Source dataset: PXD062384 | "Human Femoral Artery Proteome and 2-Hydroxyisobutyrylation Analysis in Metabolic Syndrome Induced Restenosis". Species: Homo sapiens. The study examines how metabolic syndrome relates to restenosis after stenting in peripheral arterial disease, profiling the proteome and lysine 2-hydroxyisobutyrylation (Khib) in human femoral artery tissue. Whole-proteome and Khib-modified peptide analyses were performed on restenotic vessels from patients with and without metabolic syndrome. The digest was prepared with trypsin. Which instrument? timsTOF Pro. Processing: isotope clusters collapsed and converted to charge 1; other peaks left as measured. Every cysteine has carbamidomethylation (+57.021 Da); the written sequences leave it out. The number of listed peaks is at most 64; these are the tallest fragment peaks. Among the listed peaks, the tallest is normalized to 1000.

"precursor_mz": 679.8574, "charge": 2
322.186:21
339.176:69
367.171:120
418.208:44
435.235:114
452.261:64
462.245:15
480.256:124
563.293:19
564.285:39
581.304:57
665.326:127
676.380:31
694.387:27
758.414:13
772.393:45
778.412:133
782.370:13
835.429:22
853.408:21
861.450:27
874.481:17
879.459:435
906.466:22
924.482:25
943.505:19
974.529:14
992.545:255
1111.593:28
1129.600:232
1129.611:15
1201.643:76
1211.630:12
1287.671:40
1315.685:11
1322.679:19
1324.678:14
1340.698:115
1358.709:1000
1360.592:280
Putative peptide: ASAHLTLTEPYR, firm
Mods: none
Calculated monoisotopic mass: 1357.6990 Da
Precursor error: +0.9 ppm
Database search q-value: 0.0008
Protein's organism: Homo sapiens
Specificity: one end was not made by the enzyme
Stretches of unproven order: S2-A3, P10-R12
Peak labels:
ion	m/z
y3	435.24
y4	564.29
y5	665.33
y6	778.41
y7	879.46
y8	992.55
y9	1129.60
y11	1287.67
b4	367.17
b5	480.26
b6	581.30
b7	694.39
b9	924.48
y3-NH3	418.21
y7-H2O	861.45
y8-H2O	974.53
y9-H2O	1111.59
b5-H2O	462.25
b6-H2O	563.29
b7-H2O	676.38
b9-H2O	906.47
a4	339.18
a5	452.26
prec	1358.71
AHL internal	322.19